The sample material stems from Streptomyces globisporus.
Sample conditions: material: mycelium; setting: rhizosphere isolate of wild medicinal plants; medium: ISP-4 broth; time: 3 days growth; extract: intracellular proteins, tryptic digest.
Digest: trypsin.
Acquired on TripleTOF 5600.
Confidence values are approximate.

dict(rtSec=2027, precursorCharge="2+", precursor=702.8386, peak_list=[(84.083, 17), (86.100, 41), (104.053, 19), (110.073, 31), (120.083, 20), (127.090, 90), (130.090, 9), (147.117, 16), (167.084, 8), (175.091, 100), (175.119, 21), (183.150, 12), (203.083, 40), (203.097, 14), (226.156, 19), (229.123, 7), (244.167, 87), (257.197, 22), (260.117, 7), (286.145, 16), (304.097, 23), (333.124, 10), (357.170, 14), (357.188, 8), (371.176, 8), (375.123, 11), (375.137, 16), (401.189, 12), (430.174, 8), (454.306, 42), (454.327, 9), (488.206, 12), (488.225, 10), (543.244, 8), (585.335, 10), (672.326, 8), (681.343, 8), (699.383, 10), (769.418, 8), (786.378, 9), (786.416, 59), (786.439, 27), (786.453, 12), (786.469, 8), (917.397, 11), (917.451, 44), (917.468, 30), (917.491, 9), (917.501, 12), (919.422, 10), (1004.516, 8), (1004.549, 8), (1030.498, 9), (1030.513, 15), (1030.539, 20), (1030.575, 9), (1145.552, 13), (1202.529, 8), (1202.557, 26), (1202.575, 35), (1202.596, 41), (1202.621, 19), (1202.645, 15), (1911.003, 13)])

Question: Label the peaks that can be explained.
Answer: 104.053 is immonium M | 175.091 is a2 | 203.083 is b2 | 226.156 is y2-H2O | 244.167 is y2 | 304.097 is internal-MGD | 333.124 is internal-MSN | 375.137 is b4 | 430.174 is internal-SNMP | 454.306 is y4 | 488.225 is b5 | 585.335 is y5 | 699.383 is y6 | 786.416 is y7 | 917.451 is y8 | 1030.539 is y9 | 1145.552 is y10 | 1202.596 is y11

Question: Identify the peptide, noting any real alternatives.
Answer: AMGDLMSNMPLPK [near certain, 99%]

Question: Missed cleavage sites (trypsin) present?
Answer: Zero.

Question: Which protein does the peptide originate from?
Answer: DUF4191 domain-containing protein (D3105_13950, A0A423V014), residues 207 to 219 (shared; other genes: 1).

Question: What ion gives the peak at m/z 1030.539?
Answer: That peak, m/z 1030.539, is y9: the last 9 residues (LMSNMPLPK), charge 1+.